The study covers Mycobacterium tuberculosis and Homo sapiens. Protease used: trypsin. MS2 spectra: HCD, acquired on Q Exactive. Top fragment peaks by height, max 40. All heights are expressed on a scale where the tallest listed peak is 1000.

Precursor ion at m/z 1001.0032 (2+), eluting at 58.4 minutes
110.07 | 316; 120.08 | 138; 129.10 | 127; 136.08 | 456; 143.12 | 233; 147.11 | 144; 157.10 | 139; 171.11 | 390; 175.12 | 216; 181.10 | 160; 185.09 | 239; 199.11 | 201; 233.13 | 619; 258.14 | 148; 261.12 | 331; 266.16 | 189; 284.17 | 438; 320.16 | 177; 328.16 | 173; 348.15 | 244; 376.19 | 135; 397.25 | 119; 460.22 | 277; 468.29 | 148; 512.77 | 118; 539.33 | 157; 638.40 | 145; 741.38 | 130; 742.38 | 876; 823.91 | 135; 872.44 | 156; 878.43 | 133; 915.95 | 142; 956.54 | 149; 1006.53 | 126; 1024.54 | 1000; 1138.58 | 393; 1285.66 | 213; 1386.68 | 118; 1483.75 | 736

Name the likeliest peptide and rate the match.
AVSPYPTFNPSSDVAALHK
Est. probability: 99%

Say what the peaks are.
imm H (110.07), imm F (120.08), y1-H2O (129.10), imm Y (136.08), a2 (143.12), y1 (147.11), internal SP-CO (157.10), b2 (171.11), internal PT-H2O (181.10), internal SP (185.09), internal PT (199.11), internal PY-CO (233.13), b3 (258.14), internal PY (261.12), y2-H2O (266.16), y2 (284.17), internal SPY (348.15), y3 (397.25), internal PTFN (460.22), y4 (468.29), y10++ (512.77), y5 (539.33), y6 (638.40), y14++ (742.38), y15++ (823.91), y16++ (872.44), y17++ (915.95), y10-H2O (1006.53), y10 (1024.54), y11 (1138.58), y12 (1285.66), y14 (1483.75)

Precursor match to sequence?
The theoretical value, m/z 1001.0074, yields a relative error of -4.2 ppm.